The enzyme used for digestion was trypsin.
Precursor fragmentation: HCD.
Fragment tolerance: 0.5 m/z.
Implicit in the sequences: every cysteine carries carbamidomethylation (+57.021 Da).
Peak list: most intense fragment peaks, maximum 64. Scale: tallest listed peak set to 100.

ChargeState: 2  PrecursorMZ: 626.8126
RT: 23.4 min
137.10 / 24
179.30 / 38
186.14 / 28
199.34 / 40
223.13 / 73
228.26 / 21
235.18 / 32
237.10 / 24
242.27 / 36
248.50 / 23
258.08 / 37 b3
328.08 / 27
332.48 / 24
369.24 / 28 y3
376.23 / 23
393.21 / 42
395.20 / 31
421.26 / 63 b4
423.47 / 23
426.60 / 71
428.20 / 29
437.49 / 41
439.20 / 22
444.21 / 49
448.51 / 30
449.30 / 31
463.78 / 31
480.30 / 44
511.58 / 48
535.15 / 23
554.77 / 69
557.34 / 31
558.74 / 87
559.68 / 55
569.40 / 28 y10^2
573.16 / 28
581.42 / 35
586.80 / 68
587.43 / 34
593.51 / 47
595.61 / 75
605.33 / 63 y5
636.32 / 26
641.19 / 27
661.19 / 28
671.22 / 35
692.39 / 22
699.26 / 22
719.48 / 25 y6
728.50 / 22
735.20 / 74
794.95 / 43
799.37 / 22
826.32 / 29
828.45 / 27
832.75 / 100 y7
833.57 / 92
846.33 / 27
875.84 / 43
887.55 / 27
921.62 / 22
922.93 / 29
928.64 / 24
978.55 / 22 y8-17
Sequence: DAAYINVHHGR
Reliability: 0.90
Chemical formula: C54H81N19O16
Theoretical neutral mass: 1251.6109 Da
Precursor mass error: -0.2 ppm
Backbone bonds with an ion: 6 of 10
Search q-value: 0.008
Organism: Deinococcus radiodurans
Neutral mass: 1251.611 Da
Stretches of unproven order: V7-H8, H9-R11